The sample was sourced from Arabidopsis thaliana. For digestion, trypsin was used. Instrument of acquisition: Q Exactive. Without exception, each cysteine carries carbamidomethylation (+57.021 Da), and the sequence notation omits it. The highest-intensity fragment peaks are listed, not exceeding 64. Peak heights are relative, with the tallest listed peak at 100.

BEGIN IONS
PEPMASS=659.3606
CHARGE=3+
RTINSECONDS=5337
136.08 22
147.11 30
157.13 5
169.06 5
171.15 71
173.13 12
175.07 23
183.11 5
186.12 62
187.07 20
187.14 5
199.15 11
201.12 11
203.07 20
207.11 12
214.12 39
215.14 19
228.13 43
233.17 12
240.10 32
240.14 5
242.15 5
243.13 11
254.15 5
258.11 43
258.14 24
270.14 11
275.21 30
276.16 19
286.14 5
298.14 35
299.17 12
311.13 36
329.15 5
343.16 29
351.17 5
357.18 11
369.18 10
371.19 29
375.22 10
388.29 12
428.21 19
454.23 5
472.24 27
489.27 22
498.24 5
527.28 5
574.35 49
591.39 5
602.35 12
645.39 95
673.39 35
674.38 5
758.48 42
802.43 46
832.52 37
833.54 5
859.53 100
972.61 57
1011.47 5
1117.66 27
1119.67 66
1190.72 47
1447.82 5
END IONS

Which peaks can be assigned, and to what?
mz,ion
147.11,y1 +K
275.21,y2 +K
388.29,y3 +I
574.35,y5 +GE
645.39,y6 +A
758.48,y7 +I
859.53,y8 +T
972.61,y9 +L
1119.67,y10 +F
1190.72,y11 +A
1447.82,y13 +EQ
203.07,b2 +DS
298.14,b3-H2O
175.07,a2
240.10,int AGE-H2O
242.15,int IAG
258.11,int AGE
311.13,int EQA-H2O
329.15,int EQA
343.16,int NVE
357.18,int VEQ
371.19,int IAGE

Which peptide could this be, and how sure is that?
* DSINVEQAFLTIAGEIKK, 0.99

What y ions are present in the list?
y1, y2, y3, y5, y6, y7, y8, y9, y10, y11 and y13.

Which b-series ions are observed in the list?
b2.

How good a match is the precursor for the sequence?
Calculated m/z 659.3615 implies an error of -1.3 ppm.

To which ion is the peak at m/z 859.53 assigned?
The ion y8 gives the peak at m/z 859.53; it corresponds to the last 8 residues (TIAGEIKK), charge 1+.